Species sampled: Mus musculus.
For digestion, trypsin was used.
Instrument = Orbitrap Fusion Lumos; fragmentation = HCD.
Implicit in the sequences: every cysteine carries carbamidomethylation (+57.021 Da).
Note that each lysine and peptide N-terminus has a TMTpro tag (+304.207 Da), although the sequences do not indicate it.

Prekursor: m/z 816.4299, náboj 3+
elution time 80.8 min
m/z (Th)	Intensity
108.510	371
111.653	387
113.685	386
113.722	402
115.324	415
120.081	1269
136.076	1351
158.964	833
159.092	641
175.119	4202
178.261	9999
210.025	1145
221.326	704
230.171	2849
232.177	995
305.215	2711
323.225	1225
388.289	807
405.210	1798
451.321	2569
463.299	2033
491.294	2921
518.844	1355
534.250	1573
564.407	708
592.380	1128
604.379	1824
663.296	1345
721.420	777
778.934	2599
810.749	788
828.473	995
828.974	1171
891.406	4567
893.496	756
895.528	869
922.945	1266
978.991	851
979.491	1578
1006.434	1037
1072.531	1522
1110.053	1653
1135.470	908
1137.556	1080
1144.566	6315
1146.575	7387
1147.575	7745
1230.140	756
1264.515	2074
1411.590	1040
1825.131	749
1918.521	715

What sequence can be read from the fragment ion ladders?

The precursor, m/z 816.4299 with charge state 3+, has neutral mass 2446.268 Da.

Here is the y series, read from the C-terminus and starting from water plus a proton (19.018):
y1 175.119: +156.101 = R
y3 405.210: +230.091 = maybe E + T, or M + V; order not shown
y4 534.250: +129.040 = E
y5 663.296: +129.046 = E
y7 891.406: +228.110 = maybe D + L/I, or E + V, or M + P; order not shown
y8 1006.434: +115.028 = D
y9 1135.470: +129.036 = E
y10 1264.515: +129.045 = E
y11 1411.590: +147.075 = F
Delta (MH+ - last y): 1035.69 = a stretch of undetermined residues

Reading the b ions from the N-terminus, with a proton (1.007) as the start:
b1 491.294: +490.287 = W with the terminal +304.21
b2 604.379: +113.085 = L/I

Given the precursor mass, the b ion at 604.379 and the y ion at 1411.590 break bonds that are 432.31 apart: K(+304.21)

Putting the steps together: WLKFEED(228.110 Da)EE(230.091 Da)R. This is not a full sequence. Mass does not tell L from I, so L stands for either.

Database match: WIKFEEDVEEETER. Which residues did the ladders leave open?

Gap 228.110 -> VE (228.111)
Gap 230.091 -> TE (230.090)
Peptide mass: 2446.251 Da (calculated).

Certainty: 90%
Matched peaks: 175.119 = y1, 405.210 = y3, 534.250 = y4, 663.296 = y5, 891.406 = y7, 1006.434 = y8, 1135.470 = y9, 1264.515 = y10, 1411.590 = y11, 978.991 = y13^2, 491.294 = b1, 604.379 = b2, 518.844 = b3^2, 592.380 = b4^2, 721.420 = b6^2, 778.934 = b7^2, 828.473 = b8^2, 463.299 = a1, 810.749 = p-17^3, 120.081 = imm. F, 159.092 = imm. W, 305.215 = cleaved tag, 828.974 = b8^2+i, 979.491 = y13^2+i